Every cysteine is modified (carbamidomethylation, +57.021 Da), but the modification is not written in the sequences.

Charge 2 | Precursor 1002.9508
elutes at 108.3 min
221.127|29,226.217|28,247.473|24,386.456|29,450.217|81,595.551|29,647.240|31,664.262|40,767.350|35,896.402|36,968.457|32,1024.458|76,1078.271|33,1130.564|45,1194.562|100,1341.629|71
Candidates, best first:
* FTDGNEFGLGAEM[+15.9949]GISTDK	probable, 90%
Modifications: oxidation on M13 | Molecular formula: C85H129N21O33S | Matched intensity: 71% | Bonds covered: 6 of 18 | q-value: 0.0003 | From protein: Gamma-glutamyl phosphate reductase (proA, O67166) | Organism: Aquifex aeolicus
Interpreted peaks: 221.13 a(2), 450.22 y(4), 664.26 b(6), 767.35 y(7), 896.40 y(8), 1024.46 y(10), 1130.56 y(12)-CH4SO, 1194.56 y(12), 1341.63 y(13)

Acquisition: The sample analysed here came from Aquifex aeolicus. Sample details: strain: VF5; material: cells; medium: SME mineral medium with H2/CO2 and thiosulfate; time: late exponential phase; extract: soluble fraction. Protein digestion was performed with trypsin. MS/MS on Q Exactive, fragmentation by HCD.